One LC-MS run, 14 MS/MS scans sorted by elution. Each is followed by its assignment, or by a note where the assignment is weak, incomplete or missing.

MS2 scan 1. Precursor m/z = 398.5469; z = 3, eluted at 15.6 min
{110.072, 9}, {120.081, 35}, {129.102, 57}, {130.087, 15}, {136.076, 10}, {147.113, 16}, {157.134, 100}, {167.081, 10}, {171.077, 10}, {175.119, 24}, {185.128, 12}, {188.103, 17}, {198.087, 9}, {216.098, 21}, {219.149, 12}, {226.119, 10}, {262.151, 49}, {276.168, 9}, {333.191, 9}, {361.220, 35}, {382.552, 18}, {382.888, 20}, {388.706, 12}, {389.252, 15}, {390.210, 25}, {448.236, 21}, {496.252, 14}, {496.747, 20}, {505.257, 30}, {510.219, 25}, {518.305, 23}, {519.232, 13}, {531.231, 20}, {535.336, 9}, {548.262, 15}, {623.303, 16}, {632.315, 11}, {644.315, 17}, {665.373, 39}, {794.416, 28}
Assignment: AINTEFKNTR
P(correct): 99%
Peak labels:
{110.072, 9} unassigned, {120.081, 35} immonium F, {129.102, 57} unassigned, {130.087, 15} unassigned, {136.076, 10} unassigned, {147.113, 16} unassigned, {157.134, 100} a2, {167.081, 10} unassigned, {171.077, 10} unassigned, {175.119, 24} y1, {185.128, 12} b2, {188.103, 17} internal NT-28, {198.087, 9} internal NT-18, {216.098, 21} internal NT, {219.149, 12} unassigned, {226.119, 10} unassigned, {262.151, 49} unassigned, {276.168, 9} y2, {333.191, 9} y5^2, {361.220, 35} unassigned, {382.552, 18} unassigned, {382.888, 20} unassigned, {388.706, 12} y6-18^2, {389.252, 15} unassigned, {390.210, 25} y3, {448.236, 21} y7^2, {496.252, 14} y8-18^2, {496.747, 20} y8-17^2, {505.257, 30} y8^2, {510.219, 25} unassigned, {518.305, 23} y4, {519.232, 13} unassigned, {531.231, 20} unassigned, {535.336, 9} unassigned, {548.262, 15} unassigned, {623.303, 16} unassigned, {632.315, 11} unassigned, {644.315, 17} unassigned, {665.373, 39} y5, {794.416, 28} y6

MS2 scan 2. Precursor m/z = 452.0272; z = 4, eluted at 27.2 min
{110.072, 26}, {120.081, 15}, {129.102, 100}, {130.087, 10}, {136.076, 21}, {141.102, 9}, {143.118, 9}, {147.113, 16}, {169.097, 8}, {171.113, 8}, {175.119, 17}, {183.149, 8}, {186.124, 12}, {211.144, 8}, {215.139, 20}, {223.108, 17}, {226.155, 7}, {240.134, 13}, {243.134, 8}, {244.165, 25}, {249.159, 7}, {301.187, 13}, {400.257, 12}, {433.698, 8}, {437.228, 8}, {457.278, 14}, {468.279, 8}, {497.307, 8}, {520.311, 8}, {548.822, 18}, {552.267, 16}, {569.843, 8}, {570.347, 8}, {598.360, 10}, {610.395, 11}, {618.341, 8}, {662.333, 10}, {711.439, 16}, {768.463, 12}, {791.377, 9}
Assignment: ATKVPLVAEK[+57.0215]PLKEPK
P(correct): 25%
Other possibilities: ATKVPLVAEKPLK[+57.0215]EPK (25%); ATKVPLVAE[+57.0215]KPLKEPK (10%); ATKVPLVAEKPLKE[+57.0215]PK (10%); something else (30%)
The fragments leave the site open.
Peak labels under the best match:
{110.072, 26} unassigned, {120.081, 15} unassigned, {129.102, 100} y1-18, {130.087, 10} y1-17, {136.076, 21} unassigned, {141.102, 9} unassigned, {143.118, 9} unassigned, {147.113, 16} y1, {169.097, 8} unassigned, {171.113, 8} unassigned, {175.119, 17} unassigned, {183.149, 8} unassigned, {186.124, 12} unassigned, {211.144, 8} unassigned, {215.139, 20} unassigned, {223.108, 17} unassigned, {226.155, 7} y2-18, {240.134, 13} unassigned, {243.134, 8} unassigned, {244.165, 25} y2, {249.159, 7} b5^2, {301.187, 13} b3, {400.257, 12} b4, {433.698, 8} unassigned, {437.228, 8} unassigned, {457.278, 14} unassigned, {468.279, 8} internal PLKE, {497.307, 8} b5, {520.311, 8} unassigned, {548.822, 18} y9^2, {552.267, 16} unassigned, {569.843, 8} unassigned, {570.347, 8} unassigned, {598.360, 10} y10^2, {610.395, 11} b6, {618.341, 8} unassigned, {662.333, 10} unassigned, {711.439, 16} y6, {768.463, 12} unassigned, {791.377, 9} unassigned

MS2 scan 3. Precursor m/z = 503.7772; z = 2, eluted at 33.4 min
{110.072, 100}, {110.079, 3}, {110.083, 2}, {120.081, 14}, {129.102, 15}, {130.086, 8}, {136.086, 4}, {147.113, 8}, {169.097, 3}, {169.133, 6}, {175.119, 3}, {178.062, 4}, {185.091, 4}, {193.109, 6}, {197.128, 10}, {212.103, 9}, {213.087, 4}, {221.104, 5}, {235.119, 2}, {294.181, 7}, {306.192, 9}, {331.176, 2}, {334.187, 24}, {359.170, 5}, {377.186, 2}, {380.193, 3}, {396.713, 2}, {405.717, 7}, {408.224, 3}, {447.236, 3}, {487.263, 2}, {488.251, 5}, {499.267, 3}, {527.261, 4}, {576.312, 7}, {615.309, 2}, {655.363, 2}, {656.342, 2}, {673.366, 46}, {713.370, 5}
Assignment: [+26.0157]-IGHPAPNFK
P(correct): 85%
Other possibilities: something else (15%)
Peak labels:
{110.072, 100} immonium H, {110.079, 3} unassigned, {110.083, 2} unassigned, {120.081, 14} immonium F, {129.102, 15} y1-18, {130.086, 8} y1-17, {136.086, 4} unassigned, {147.113, 8} y1, {169.097, 3} internal PA, {169.133, 6} a2, {175.119, 3} unassigned, {178.062, 4} unassigned, {185.091, 4} unassigned, {193.109, 6} unassigned, {197.128, 10} b2, {212.103, 9} internal PN, {213.087, 4} unassigned, {221.104, 5} unassigned, {235.119, 2} internal HP, {294.181, 7} y2, {306.192, 9} a3, {331.176, 2} unassigned, {334.187, 24} b3, {359.170, 5} internal PNF, {377.186, 2} unassigned, {380.193, 3} internal PAPN, {396.713, 2} unassigned, {405.717, 7} y7^2, {408.224, 3} y3, {447.236, 3} unassigned, {487.263, 2} y4-18, {488.251, 5} y4-17, {499.267, 3} unassigned, {527.261, 4} internal PAPNF, {576.312, 7} y5, {615.309, 2} unassigned, {655.363, 2} unassigned, {656.342, 2} y6-17, {673.366, 46} y6, {713.370, 5} b7

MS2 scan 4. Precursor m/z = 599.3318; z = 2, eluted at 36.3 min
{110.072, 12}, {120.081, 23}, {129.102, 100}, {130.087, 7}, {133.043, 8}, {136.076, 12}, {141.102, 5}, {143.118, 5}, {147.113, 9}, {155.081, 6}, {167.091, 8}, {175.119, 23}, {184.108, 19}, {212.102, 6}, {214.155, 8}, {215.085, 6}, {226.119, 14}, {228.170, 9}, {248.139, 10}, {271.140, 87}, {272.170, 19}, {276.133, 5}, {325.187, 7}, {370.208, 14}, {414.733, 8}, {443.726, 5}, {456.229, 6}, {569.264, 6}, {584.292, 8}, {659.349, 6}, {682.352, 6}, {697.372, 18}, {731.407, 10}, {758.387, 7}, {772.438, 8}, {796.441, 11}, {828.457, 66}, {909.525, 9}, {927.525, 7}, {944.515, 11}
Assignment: [+57.0215]-VNVPGSQAQLK
P(correct): 35%
Other possibilities: something else (65%)
Peak labels:
{110.072, 12} unassigned, {120.081, 23} unassigned, {129.102, 100} a1, {130.087, 7} y1-17, {133.043, 8} unassigned, {136.076, 12} unassigned, {141.102, 5} unassigned, {143.118, 5} unassigned, {147.113, 9} y1, {155.081, 6} internal PG, {167.091, 8} unassigned, {175.119, 23} unassigned, {184.108, 19} unassigned, {212.102, 6} unassigned, {214.155, 8} unassigned, {215.085, 6} unassigned, {226.119, 14} unassigned, {228.170, 9} unassigned, {248.139, 10} unassigned, {271.140, 87} b2, {272.170, 19} unassigned, {276.133, 5} unassigned, {325.187, 7} unassigned, {370.208, 14} b3, {414.733, 8} y8^2, {443.726, 5} unassigned, {456.229, 6} unassigned, {569.264, 6} internal PGSQAQ, {584.292, 8} unassigned, {659.349, 6} unassigned, {682.352, 6} unassigned, {697.372, 18} unassigned, {731.407, 10} y7, {758.387, 7} unassigned, {772.438, 8} unassigned, {796.441, 11} unassigned, {828.457, 66} y8, {909.525, 9} unassigned, {927.525, 7} y9, {944.515, 11} unassigned

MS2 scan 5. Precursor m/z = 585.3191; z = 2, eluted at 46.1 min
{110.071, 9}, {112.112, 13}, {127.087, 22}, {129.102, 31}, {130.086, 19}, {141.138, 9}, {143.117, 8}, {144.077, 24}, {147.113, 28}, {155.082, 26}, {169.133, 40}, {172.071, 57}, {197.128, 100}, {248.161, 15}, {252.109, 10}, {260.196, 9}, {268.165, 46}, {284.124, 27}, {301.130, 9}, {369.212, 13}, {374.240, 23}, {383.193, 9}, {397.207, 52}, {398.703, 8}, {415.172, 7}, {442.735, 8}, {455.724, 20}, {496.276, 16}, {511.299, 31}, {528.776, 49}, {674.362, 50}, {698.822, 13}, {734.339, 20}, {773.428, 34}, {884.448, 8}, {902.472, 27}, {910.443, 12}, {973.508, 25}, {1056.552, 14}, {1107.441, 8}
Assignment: no peptide assigned

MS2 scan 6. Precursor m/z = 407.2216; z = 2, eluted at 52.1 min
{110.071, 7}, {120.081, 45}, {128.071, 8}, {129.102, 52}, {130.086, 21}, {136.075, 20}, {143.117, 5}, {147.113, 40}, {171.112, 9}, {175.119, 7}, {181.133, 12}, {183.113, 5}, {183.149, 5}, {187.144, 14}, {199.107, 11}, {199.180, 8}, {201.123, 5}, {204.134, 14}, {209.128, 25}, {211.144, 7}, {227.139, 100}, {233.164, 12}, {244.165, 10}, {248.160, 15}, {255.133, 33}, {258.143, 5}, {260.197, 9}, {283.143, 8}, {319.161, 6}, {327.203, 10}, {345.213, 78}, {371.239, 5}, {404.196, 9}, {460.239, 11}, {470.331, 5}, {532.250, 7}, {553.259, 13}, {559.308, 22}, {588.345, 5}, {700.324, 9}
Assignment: [+26.0157]-EVVDPTK
P(correct): 90%
Peak labels:
{110.071, 7} unassigned, {120.081, 45} unassigned, {128.071, 8} a1, {129.102, 52} y1-18, {130.086, 21} y1-17, {136.075, 20} unassigned, {143.117, 5} unassigned, {147.113, 40} y1, {171.112, 9} internal PT-28, {175.119, 7} unassigned, {181.133, 12} unassigned, {183.113, 5} unassigned, {183.149, 5} unassigned, {187.144, 14} unassigned, {199.107, 11} internal PT, {199.180, 8} unassigned, {201.123, 5} unassigned, {204.134, 14} unassigned, {209.128, 25} unassigned, {211.144, 7} unassigned, {227.139, 100} a2, {233.164, 12} unassigned, {244.165, 10} unassigned, {248.160, 15} y2, {255.133, 33} b2, {258.143, 5} unassigned, {260.197, 9} unassigned, {283.143, 8} unassigned, {319.161, 6} unassigned, {327.203, 10} y3-18, {345.213, 78} y3, {371.239, 5} unassigned, {404.196, 9} unassigned, {460.239, 11} y4, {470.331, 5} unassigned, {532.250, 7} unassigned, {553.259, 13} unassigned, {559.308, 22} y5, {588.345, 5} unassigned, {700.324, 9} unassigned

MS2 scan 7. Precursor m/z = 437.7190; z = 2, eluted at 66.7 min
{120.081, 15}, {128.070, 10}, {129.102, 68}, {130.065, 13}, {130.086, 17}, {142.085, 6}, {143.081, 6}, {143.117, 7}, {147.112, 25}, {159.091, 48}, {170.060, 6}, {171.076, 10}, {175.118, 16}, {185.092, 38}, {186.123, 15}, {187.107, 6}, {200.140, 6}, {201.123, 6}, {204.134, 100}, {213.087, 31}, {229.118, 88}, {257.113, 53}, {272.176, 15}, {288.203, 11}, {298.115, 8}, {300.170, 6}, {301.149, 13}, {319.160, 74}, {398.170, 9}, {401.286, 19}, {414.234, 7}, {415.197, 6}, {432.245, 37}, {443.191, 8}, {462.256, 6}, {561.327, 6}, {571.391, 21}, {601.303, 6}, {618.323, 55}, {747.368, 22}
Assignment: [+26.0157]-TEWLDGK
P(correct): 90%
Peak labels:
{120.081, 15} unassigned, {128.070, 10} b1, {129.102, 68} y1-18, {130.065, 13} unassigned, {130.086, 17} y1-17, {142.085, 6} unassigned, {143.081, 6} unassigned, {143.117, 7} unassigned, {147.112, 25} y1, {159.091, 48} immonium W, {170.060, 6} unassigned, {171.076, 10} unassigned, {175.118, 16} unassigned, {185.092, 38} unassigned, {186.123, 15} y2-18, {187.107, 6} y2-17, {200.140, 6} unassigned, {201.123, 6} unassigned, {204.134, 100} y2, {213.087, 31} unassigned, {229.118, 88} a2, {257.113, 53} b2, {272.176, 15} internal WL-28, {288.203, 11} unassigned, {298.115, 8} unassigned, {300.170, 6} internal WL, {301.149, 13} y3-18, {319.160, 74} y3, {398.170, 9} unassigned, {401.286, 19} unassigned, {414.234, 7} y4-18, {415.197, 6} a3, {432.245, 37} y4, {443.191, 8} b3, {462.256, 6} unassigned, {561.327, 6} unassigned, {571.391, 21} unassigned, {601.303, 6} y5-17, {618.323, 55} y5, {747.368, 22} y6

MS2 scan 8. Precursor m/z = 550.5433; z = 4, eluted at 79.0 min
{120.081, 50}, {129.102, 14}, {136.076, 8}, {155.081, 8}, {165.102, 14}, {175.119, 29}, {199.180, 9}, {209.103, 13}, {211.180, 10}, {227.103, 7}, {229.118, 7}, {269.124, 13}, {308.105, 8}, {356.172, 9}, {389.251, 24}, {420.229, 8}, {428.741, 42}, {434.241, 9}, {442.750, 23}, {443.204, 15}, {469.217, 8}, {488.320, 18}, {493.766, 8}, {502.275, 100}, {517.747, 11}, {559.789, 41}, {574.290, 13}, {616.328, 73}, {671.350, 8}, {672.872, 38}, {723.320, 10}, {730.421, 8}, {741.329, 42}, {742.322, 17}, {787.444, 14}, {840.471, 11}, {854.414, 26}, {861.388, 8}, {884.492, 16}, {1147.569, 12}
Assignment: AHFSPSNIILDFPAAGSAARR picked at isotope +1
P(correct): 99%
Peak labels:
{120.081, 50} immonium F, {129.102, 14} unassigned, {136.076, 8} unassigned, {155.081, 8} unassigned, {165.102, 14} unassigned, {175.119, 29} y1, {199.180, 9} unassigned, {209.103, 13} b2, {211.180, 10} unassigned, {227.103, 7} unassigned, {229.118, 7} internal LD, {269.124, 13} unassigned, {308.105, 8} unassigned, {356.172, 9} b3, {389.251, 24} unassigned, {420.229, 8} y9-17^2, {428.741, 42} y9^2, {434.241, 9} unassigned, {442.750, 23} unassigned, {443.204, 15} b4, {469.217, 8} internal HFSP, {488.320, 18} unassigned, {493.766, 8} y10-17^2, {502.275, 100} y10^2, {517.747, 11} unassigned, {559.789, 41} y11^2, {574.290, 13} unassigned, {616.328, 73} y12^2, {671.350, 8} unassigned, {672.872, 38} y13^2, {723.320, 10} b7-18, {730.421, 8} unassigned, {741.329, 42} b7, {742.322, 17} unassigned, {787.444, 14} unassigned, {840.471, 11} unassigned, {854.414, 26} b8, {861.388, 8} unassigned, {884.492, 16} unassigned, {1147.569, 12} unassigned

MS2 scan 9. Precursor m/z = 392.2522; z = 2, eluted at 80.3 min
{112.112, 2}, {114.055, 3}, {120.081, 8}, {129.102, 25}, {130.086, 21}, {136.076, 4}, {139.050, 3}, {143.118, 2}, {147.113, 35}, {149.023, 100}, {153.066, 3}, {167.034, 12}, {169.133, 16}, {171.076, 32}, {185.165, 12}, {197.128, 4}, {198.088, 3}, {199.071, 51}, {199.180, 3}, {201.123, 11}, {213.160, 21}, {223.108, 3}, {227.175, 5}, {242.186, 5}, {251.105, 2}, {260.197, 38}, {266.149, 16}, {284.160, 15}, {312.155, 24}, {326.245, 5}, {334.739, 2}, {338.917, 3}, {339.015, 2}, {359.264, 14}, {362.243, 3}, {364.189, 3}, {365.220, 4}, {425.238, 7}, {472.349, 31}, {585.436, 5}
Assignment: [+26.0157]-DGIIVLK
P(correct): 85%
Other possibilities: something else (15%)
Peak labels:
{112.112, 2} unassigned, {114.055, 3} a1, {120.081, 8} unassigned, {129.102, 25} y1-18, {130.086, 21} y1-17, {136.076, 4} unassigned, {139.050, 3} unassigned, {143.118, 2} unassigned, {147.113, 35} y1, {149.023, 100} unassigned, {153.066, 3} unassigned, {167.034, 12} unassigned, {169.133, 16} unassigned, {171.076, 32} a2, {185.165, 12} internal IV-28, {197.128, 4} unassigned, {198.088, 3} unassigned, {199.071, 51} b2, {199.180, 3} internal II-28, {201.123, 11} unassigned, {213.160, 21} internal IV, {223.108, 3} unassigned, {227.175, 5} internal II, {242.186, 5} y2-18, {251.105, 2} unassigned, {260.197, 38} y2, {266.149, 16} unassigned, {284.160, 15} a3, {312.155, 24} b3, {326.245, 5} internal IIV, {334.739, 2} unassigned, {338.917, 3} unassigned, {339.015, 2} unassigned, {359.264, 14} y3, {362.243, 3} unassigned, {364.189, 3} unassigned, {365.220, 4} unassigned, {425.238, 7} b4, {472.349, 31} y4, {585.436, 5} y5

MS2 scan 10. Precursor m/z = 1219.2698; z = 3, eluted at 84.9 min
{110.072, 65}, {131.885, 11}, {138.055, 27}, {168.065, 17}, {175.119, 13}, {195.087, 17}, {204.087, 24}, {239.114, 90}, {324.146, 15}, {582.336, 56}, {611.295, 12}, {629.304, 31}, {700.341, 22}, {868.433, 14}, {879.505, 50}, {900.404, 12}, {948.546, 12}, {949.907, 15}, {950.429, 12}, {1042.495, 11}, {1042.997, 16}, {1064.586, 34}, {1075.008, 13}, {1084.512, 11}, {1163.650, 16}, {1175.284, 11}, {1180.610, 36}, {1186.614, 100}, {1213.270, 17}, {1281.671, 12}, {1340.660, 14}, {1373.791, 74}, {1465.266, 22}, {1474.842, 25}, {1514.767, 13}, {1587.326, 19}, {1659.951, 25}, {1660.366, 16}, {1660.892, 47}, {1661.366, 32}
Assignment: HTFSGVAS[+79.9663]VESSSGEAFHVGKTPIVGQPSIPGGPVR
P(correct): 35%
Other possibilities: HTFSGVASVES[+79.9663]SSGEAFHVGKTPIVGQPSIPGGPVR (25%); HTFSGVASVESSS[+79.9663]GEAFHVGKTPIVGQPSIPGGPVR (15%); HTFSGVASVESS[+79.9663]SGEAFHVGKTPIVGQPSIPGGPVR (15%); something else (10%)
The fragments leave the site open.
Peak labels under the best match:
{110.072, 65} immonium H, {131.885, 11} unassigned, {138.055, 27} unassigned, {168.065, 17} unassigned, {175.119, 13} y1, {195.087, 17} unassigned, {204.087, 24} unassigned, {239.114, 90} b2, {324.146, 15} unassigned, {582.336, 56} y6, {611.295, 12} b6-18, {629.304, 31} b6, {700.341, 22} b7, {868.433, 14} b9-98, {879.505, 50} y9, {900.404, 12} b18-98^2, {948.546, 12} y19^2, {949.907, 15} unassigned, {950.429, 12} unassigned, {1042.495, 11} b21-98^2, {1042.997, 16} b21-98^2 iso1, {1064.586, 34} y11, {1075.008, 13} unassigned, {1084.512, 11} b11-98, {1163.650, 16} y12, {1175.284, 11} unassigned, {1180.610, 36} unassigned, {1186.614, 100} prec-98^3, {1213.270, 17} prec-18^3, {1281.671, 12} unassigned, {1340.660, 14} unassigned, {1373.791, 74} y14, {1465.266, 22} y30-98^2, {1474.842, 25} y15, {1514.767, 13} unassigned, {1587.326, 19} unassigned, {1659.951, 25} y17, {1660.366, 16} y34-98^2, {1660.892, 47} unassigned, {1661.366, 32} unassigned

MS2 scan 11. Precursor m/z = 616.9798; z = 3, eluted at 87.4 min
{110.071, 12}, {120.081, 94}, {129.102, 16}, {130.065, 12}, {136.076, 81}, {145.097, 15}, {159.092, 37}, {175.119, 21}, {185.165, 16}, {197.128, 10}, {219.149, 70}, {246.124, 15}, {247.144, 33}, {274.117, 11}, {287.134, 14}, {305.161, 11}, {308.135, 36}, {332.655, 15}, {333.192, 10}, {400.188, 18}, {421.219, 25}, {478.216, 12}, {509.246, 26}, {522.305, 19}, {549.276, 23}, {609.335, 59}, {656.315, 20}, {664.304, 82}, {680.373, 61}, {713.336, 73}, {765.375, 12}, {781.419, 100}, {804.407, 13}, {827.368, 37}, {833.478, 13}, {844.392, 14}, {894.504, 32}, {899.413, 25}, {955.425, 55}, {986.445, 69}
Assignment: [+26.0157]-SGHIQDYQITASSIFR
P(correct): 75%
Other possibilities: something else (25%)
Peak labels:
{110.071, 12} immonium H, {120.081, 94} immonium F, {129.102, 16} unassigned, {130.065, 12} unassigned, {136.076, 81} immonium Y, {145.097, 15} unassigned, {159.092, 37} unassigned, {175.119, 21} y1, {185.165, 16} unassigned, {197.128, 10} unassigned, {219.149, 70} unassigned, {246.124, 15} unassigned, {247.144, 33} unassigned, {274.117, 11} unassigned, {287.134, 14} unassigned, {305.161, 11} y2-17, {308.135, 36} b3, {332.655, 15} b6^2, {333.192, 10} unassigned, {400.188, 18} unassigned, {421.219, 25} b4, {478.216, 12} b8^2, {509.246, 26} unassigned, {522.305, 19} y4, {549.276, 23} b5, {609.335, 59} y5, {656.315, 20} unassigned, {664.304, 82} b6, {680.373, 61} y6, {713.336, 73} unassigned, {765.375, 12} unassigned, {781.419, 100} y7, {804.407, 13} unassigned, {827.368, 37} b7, {833.478, 13} unassigned, {844.392, 14} unassigned, {894.504, 32} y8, {899.413, 25} unassigned, {955.425, 55} b8, {986.445, 69} unassigned

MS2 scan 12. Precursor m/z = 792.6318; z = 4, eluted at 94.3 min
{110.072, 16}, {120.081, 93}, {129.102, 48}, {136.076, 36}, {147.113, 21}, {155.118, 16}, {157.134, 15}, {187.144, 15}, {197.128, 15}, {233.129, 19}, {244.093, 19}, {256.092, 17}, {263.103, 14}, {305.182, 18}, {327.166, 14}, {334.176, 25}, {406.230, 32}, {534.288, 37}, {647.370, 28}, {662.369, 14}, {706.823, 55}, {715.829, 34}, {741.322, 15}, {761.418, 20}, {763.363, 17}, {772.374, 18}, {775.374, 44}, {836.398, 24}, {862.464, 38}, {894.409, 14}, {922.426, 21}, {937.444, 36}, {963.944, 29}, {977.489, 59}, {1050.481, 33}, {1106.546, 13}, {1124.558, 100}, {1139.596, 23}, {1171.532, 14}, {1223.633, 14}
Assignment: [+26.0157]-KGDVVHC[+57.0215]WYTGTLQDGTVFDTNIQTSAK
P(correct): 85%
Other possibilities: something else (15%)
Peak labels:
{110.072, 16} immonium H, {120.081, 93} immonium F, {129.102, 48} y1-18, {136.076, 36} immonium Y, {147.113, 21} y1, {155.118, 16} b1, {157.134, 15} unassigned, {187.144, 15} unassigned, {197.128, 15} unassigned, {233.129, 19} unassigned, {244.093, 19} internal QD, {256.092, 17} unassigned, {263.103, 14} internal FD, {305.182, 18} y3, {327.166, 14} b3, {334.176, 25} unassigned, {406.230, 32} y4, {534.288, 37} y5, {647.370, 28} y6, {662.369, 14} unassigned, {706.823, 55} b12-18^2, {715.829, 34} b12^2, {741.322, 15} unassigned, {761.418, 20} y7, {763.363, 17} b13-18^2, {772.374, 18} b13^2, {775.374, 44} unassigned, {836.398, 24} b14^2, {862.464, 38} y8, {894.409, 14} unassigned, {922.426, 21} b16^2, {937.444, 36} unassigned, {963.944, 29} b17-18^2, {977.489, 59} y9, {1050.481, 33} unassigned, {1106.546, 13} y10-18, {1124.558, 100} y10, {1139.596, 23} unassigned, {1171.532, 14} b9, {1223.633, 14} y11

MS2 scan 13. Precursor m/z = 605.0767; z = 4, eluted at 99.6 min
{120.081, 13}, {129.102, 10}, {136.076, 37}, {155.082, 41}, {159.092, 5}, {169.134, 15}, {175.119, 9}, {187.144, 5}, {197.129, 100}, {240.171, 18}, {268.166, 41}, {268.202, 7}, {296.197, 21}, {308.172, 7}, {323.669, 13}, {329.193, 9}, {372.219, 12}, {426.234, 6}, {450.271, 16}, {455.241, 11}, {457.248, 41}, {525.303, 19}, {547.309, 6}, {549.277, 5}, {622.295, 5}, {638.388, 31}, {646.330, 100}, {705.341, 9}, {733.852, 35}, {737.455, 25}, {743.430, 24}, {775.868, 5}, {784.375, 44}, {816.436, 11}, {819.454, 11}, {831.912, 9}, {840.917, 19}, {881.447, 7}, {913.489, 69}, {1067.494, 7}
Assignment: none found

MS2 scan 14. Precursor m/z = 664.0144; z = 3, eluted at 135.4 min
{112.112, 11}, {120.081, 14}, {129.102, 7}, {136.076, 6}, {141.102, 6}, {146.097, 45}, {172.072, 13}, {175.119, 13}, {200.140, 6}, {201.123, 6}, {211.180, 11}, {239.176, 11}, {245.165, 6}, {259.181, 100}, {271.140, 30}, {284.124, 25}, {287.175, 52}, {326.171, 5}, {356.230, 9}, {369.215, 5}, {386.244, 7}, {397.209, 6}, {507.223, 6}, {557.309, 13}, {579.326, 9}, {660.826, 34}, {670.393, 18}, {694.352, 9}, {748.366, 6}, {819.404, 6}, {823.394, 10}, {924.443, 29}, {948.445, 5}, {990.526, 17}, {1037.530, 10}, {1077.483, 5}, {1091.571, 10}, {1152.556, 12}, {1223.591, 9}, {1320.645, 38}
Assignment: [+26.0157]-LFVGNLPADITEDEFKR
P(correct): 85%
Other possibilities: something else (15%)
Peak labels:
{112.112, 11} a1, {120.081, 14} immonium F, {129.102, 7} unassigned, {136.076, 6} unassigned, {141.102, 6} unassigned, {146.097, 45} unassigned, {172.072, 13} internal GN, {175.119, 13} y1, {200.140, 6} unassigned, {201.123, 6} unassigned, {211.180, 11} unassigned, {239.176, 11} unassigned, {245.165, 6} unassigned, {259.181, 100} a2, {271.140, 30} internal VGN, {284.124, 25} internal PAD, {287.175, 52} b2, {326.171, 5} unassigned, {356.230, 9} unassigned, {369.215, 5} unassigned, {386.244, 7} b3, {397.209, 6} internal LPAD, {507.223, 6} unassigned, {557.309, 13} b5, {579.326, 9} y4, {660.826, 34} y11^2, {670.393, 18} b6, {694.352, 9} y5, {748.366, 6} unassigned, {819.404, 6} unassigned, {823.394, 10} y6, {924.443, 29} y7, {948.445, 5} unassigned, {990.526, 17} unassigned, {1037.530, 10} y8, {1077.483, 5} unassigned, {1091.571, 10} unassigned, {1152.556, 12} y9, {1223.591, 9} y10, {1320.645, 38} y11

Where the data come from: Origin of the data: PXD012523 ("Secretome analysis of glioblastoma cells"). The analysed material came from Homo sapiens. Experimental condition: strain: LN308 glioblastoma cell line; material: conditioned medium (secretome); medium: serum-free DMEM; extract: ethanol-precipitated proteins, tryptic digest. The protein sample was treated with trypsin for digestion. The mass spectrometer used was Q Exactive, with HCD as the fragmentation method.